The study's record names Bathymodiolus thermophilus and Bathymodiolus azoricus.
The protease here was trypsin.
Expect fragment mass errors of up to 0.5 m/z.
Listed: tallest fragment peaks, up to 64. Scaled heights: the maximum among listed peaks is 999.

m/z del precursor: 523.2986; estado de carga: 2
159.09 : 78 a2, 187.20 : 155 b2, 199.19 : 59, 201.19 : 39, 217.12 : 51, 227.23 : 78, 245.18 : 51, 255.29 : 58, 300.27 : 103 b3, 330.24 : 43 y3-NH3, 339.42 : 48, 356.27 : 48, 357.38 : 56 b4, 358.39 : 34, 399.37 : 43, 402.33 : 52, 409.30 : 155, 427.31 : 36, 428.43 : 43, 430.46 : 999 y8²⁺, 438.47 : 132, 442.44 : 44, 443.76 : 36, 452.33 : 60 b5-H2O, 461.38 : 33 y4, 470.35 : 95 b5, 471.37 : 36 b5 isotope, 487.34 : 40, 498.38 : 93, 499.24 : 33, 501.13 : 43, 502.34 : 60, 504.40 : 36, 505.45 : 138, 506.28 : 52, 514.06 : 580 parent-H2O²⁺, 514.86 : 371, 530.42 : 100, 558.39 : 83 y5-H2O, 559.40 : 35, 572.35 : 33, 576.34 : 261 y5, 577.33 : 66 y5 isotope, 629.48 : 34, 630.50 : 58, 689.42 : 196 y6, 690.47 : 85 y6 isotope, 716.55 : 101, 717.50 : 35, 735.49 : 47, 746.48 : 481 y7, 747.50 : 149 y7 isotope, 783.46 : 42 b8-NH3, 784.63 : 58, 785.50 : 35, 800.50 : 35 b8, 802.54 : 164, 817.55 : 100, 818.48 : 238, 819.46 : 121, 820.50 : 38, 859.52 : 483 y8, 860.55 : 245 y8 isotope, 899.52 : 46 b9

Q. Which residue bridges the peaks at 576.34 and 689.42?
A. Gap 113.08: leucine or isoleucine (L/I), residue mass 113.08.

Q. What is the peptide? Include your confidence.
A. SVLGIDNTVK - 0.99

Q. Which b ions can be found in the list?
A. b2, b3, b4, b5, b8 and b9.

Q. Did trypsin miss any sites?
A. Missed cleavages: none.

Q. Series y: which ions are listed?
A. y4, y5, y6, y7 and y8.